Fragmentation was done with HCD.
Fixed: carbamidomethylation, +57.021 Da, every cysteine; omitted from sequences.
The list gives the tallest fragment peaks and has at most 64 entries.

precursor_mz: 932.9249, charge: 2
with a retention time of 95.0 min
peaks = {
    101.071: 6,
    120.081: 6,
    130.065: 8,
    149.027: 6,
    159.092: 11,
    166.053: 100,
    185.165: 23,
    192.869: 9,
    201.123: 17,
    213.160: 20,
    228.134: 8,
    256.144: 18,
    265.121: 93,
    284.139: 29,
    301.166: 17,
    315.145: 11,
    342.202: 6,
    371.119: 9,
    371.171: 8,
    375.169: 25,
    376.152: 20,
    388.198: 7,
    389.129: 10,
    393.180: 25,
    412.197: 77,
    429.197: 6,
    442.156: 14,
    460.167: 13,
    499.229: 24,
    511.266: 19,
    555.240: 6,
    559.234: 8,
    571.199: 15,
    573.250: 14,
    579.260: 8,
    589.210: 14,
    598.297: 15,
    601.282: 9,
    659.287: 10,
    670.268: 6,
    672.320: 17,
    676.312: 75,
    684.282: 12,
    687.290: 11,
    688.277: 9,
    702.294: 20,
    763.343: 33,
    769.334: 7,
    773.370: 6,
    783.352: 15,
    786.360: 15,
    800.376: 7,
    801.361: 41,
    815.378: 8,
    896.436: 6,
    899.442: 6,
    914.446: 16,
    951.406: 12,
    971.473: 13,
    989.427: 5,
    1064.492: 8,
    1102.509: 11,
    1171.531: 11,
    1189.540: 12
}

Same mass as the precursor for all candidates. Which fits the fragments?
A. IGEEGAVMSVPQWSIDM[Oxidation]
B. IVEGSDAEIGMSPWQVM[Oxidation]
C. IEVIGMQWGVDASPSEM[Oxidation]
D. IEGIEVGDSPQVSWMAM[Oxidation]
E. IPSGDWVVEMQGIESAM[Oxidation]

B, which is IVEGSDAEIGMSPWQVM[Oxidation]. How many b and y ions match? 2 for A, 17 for B, 2 for C, 1 for D and 1 for E.

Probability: 0.99
Fragment assignments:
ion	m/z
y1	166.053
y2	265.121
y3	393.180
y4	579.260
y5	676.312
y6	763.343
y8	951.406
y9	1064.492
b2	213.160
b3	342.202
b6	601.282
b7	672.320
b8	801.361
b9	914.446
b10	971.473
b11	1102.509
b12	1189.540
y2-CH4SO	201.123
y3-H2O	375.169
y3-NH3	376.152
y5-NH3	659.287
b8-H2O	783.352
b9-H2O	896.436
b12-H2O	1171.531
a2	185.165
a8	773.370
int(QV)	228.134
int(PW-CO)	256.144
int(PW)	284.139
int(WQ)	315.145
int(SPW)	371.171
int(EGSD)	389.129
int(PWQ)	412.197
int(DAEI)	429.197
int(SPWQ)	499.229
int(PWQV)	511.266
imm. Q	101.071
imm. W	159.092